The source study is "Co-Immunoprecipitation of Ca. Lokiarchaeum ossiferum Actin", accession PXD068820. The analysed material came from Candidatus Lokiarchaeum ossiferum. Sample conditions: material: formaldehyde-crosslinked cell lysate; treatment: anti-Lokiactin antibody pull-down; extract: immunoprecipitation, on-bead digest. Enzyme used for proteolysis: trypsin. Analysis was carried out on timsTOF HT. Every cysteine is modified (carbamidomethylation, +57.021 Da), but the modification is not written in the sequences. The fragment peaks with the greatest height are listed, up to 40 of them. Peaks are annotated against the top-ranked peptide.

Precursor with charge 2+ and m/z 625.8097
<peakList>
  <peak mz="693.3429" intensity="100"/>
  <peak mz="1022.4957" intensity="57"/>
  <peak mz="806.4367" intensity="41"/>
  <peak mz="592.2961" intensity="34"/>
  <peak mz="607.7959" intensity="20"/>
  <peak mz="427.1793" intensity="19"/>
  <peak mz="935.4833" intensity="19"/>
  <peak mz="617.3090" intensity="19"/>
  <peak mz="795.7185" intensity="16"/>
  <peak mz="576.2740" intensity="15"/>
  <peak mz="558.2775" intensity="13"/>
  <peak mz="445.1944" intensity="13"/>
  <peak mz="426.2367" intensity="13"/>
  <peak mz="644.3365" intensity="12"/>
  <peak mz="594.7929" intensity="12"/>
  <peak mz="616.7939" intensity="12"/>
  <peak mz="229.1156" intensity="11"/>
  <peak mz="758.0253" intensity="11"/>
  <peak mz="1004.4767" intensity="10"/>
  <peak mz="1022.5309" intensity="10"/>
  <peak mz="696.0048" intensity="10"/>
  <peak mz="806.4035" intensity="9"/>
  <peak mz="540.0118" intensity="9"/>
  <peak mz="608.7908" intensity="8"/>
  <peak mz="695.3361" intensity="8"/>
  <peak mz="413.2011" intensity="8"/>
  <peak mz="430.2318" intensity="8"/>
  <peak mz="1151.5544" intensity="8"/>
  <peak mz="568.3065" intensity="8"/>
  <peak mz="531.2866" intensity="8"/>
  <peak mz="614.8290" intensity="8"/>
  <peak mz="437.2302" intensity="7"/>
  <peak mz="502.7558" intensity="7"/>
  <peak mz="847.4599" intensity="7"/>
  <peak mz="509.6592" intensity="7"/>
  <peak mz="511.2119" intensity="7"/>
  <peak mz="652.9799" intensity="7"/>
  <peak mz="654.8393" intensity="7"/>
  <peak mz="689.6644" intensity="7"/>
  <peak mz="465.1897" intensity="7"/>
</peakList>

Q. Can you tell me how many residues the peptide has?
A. 11 amino acid residues.

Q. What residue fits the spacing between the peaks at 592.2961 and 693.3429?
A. The distance between the peaks is 101.0468, which fits the residue mass of threonine (T), 101.0477.

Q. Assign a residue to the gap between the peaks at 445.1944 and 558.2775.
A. They sit 113.0831 apart, and that matches leucine or isoleucine (L/I) (residue mass 113.0841).

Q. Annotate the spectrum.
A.
* 693.3429 = y6
* 1022.4957 = y9
* 806.4367 = y7
* 592.2961 = y5
* 427.1793 = b4-H2O
* 935.4833 = y8
* 576.2740 = y10++
* 558.2775 = b5
* 445.1944 = b4
* 616.7939 = parent-H2O++
* 229.1156 = b2
* 1004.4767 = y9-H2O
* 1151.5544 = y10
* 502.7558 = y9-H2O++

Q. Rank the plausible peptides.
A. {"VESEITTENTK": "confident, 99%"}

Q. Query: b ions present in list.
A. b2, b4 and b5.